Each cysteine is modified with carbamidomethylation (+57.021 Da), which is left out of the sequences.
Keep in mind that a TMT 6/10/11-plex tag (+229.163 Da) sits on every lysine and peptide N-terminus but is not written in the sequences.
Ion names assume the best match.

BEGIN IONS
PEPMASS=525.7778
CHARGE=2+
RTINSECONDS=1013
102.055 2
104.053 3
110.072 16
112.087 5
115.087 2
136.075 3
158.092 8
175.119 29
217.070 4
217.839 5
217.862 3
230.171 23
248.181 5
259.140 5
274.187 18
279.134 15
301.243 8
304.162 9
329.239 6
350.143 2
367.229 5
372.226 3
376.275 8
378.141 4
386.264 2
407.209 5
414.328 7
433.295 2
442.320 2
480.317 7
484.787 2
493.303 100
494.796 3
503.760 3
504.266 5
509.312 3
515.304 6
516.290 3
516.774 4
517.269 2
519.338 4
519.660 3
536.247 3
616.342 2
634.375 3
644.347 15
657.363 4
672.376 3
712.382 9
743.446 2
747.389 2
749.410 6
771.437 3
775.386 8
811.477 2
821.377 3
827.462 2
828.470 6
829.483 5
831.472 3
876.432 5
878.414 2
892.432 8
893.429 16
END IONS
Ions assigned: y1+ +R (175.119), y3+ +MT (407.209), y4+ +E (536.247), b2+ +GV (386.264), b3+ +E (515.304), b4+ +E (644.347), b5+ +M (775.386), b6+ +T (876.432), y1-NH3+ (158.092), y2-NH3+ (259.140), a5+ (747.389), parent-H2O++ (516.774), parent-NH3++ (517.269), immonium E (102.055), immonium M (104.053), immonium R-NH3 (112.087), tag ion (230.171)
Best candidate: GVEEMTR
Match probability: 98%
Modified residues: only the fixed ones
Calculated mass: 1049.5378 Da
Precursor mass error: +3.1 ppm
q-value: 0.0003
From protein: DnaJ homolog subfamily C member 16 (Dnajc16, Q5FVM7)
Organism: Rattus norvegicus
Observed mass: 1049.541 Da

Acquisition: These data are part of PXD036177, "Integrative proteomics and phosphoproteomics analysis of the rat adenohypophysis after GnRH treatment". Sample: Rattus norvegicus. For digestion, trypsin was used. The instrument in this experiment was Q Exactive HF; ions were fragmented by HCD.